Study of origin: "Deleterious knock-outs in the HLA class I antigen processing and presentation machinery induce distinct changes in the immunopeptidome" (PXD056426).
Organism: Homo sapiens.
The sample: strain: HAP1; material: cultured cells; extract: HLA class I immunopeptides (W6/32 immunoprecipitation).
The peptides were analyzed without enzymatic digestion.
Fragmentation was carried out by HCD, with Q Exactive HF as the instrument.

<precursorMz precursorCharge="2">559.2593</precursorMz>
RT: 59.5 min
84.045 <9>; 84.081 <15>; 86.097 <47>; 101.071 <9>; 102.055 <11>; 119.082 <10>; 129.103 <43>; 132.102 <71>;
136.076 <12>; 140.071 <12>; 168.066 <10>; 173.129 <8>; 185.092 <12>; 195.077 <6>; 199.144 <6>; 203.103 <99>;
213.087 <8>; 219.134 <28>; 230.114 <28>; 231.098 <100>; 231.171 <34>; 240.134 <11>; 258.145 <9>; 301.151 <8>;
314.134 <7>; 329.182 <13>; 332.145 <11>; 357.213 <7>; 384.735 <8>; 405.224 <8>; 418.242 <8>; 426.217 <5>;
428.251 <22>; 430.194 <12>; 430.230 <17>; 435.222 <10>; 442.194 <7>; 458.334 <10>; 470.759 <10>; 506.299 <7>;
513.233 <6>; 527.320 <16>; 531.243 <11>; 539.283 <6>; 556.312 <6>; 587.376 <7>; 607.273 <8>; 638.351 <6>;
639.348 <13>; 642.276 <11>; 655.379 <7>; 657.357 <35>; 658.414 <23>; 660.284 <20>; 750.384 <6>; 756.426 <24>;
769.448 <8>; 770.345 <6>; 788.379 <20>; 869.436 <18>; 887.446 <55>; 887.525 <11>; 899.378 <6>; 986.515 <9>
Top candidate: KEYADYESL, almost certain, 99%
Modified residues: none | Matched intensity: 21% | Source protein: Peptide chain release factor 1-like, mitochondrial (MTRF1L, Q9UGC7) | Position in protein: 364-372 | Protein's organism: Homo sapiens | Precursor neutral mass: 1116.504 Da | Order not shown by the fragments: K1-E2, Y3-D5, Y6-E7
Peak annotations: 84.045 imm(E-H2O), 84.081 imm(K-NH3), 86.097 imm(L/I), 102.055 imm(E), 132.102 y1, 136.076 imm(Y), 219.134 y2, 240.134 b2-H2O, 258.145 b2, 607.273 b5, 899.378 b7